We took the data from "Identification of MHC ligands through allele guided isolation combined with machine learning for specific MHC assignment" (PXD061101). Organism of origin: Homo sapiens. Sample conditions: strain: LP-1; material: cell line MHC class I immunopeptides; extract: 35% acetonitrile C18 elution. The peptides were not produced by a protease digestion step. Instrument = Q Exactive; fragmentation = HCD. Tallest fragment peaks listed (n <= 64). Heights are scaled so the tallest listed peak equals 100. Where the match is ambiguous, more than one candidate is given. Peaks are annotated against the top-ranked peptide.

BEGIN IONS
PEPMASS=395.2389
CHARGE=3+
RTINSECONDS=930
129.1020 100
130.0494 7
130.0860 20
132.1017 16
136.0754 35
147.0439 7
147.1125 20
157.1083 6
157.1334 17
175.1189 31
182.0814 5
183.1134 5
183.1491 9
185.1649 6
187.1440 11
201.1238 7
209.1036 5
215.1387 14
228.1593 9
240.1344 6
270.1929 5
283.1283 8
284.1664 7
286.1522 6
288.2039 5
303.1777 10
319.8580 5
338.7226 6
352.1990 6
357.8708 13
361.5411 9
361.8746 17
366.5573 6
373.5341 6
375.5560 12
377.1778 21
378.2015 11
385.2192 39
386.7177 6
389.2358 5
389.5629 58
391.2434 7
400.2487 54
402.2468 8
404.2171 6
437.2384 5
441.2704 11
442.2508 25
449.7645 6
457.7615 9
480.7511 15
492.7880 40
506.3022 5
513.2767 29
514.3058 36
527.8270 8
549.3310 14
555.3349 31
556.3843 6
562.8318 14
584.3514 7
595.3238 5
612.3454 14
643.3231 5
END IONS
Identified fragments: 175.1189: y1, 303.1777: y2, 402.2468: y3, 400.2487: y6^2, 514.3058: y8^2, 286.1522: b2, 385.2192: b3, 513.2767: b4, 441.2704: b7^2, 157.1083: y1-18, 389.2358: precursor-18^3, 389.5629: precursor-17^3
Assignment: REVQLRVQR - medium; alternatively RRELVQVQR - very low; alternatively RLDQVIRQR - very low
More than one sequence is compatible with the scan.
Observed mass: 1182.695 Da